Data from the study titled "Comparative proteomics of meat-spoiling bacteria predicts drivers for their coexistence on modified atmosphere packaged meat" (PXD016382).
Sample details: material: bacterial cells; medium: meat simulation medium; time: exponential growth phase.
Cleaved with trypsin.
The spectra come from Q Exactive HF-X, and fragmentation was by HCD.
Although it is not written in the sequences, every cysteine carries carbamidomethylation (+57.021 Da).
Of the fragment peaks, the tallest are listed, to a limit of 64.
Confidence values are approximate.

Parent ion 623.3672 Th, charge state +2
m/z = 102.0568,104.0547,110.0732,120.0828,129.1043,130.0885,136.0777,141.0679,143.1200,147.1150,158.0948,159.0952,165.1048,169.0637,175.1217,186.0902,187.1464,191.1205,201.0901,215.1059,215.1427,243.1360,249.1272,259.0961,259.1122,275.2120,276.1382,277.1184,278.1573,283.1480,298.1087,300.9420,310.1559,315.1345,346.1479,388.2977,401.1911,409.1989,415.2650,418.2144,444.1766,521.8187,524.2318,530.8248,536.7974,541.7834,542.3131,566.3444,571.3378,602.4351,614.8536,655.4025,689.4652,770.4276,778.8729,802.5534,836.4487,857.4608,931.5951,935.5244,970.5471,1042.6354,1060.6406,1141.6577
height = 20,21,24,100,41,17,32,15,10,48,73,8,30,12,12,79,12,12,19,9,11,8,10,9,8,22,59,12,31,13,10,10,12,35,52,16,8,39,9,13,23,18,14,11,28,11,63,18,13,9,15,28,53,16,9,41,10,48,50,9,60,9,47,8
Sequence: NAEEISTIIKK (99%)
PTMs: none; Molecular formula: C54H96N14O19; Calculated monoisotopic mass: 1244.6976 Da; Precursor mass error: +17.8 ppm; Backbone bonds with an ion: 9 of 10; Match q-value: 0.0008; Protein: ATP synthase subunit alpha (atpA, A0A1D2K0N9); Observed mass: 1244.720 Da
Marked peaks:
m/z 147.1150: y1
m/z 275.2120: y2
m/z 388.2977: y3
m/z 602.4351: y5
m/z 689.4652: y6
m/z 802.5534: y7
m/z 931.5951: y8
m/z 1060.6406: y9
m/z 530.8248: y9^2
m/z 566.3444: y10^2
m/z 186.0902: b2
m/z 315.1345: b3
m/z 444.1766: b4
m/z 129.1043: y1-H2O
m/z 130.0885: y1-NH3
m/z 1042.6354: y9-H2O
m/z 521.8187: y9-H2O^2
m/z 169.0637: b2-NH3
m/z 298.1087: b3-NH3
m/z 158.0948: a2
m/z 614.8536: p-NH3^2
m/z 102.0568: E immonium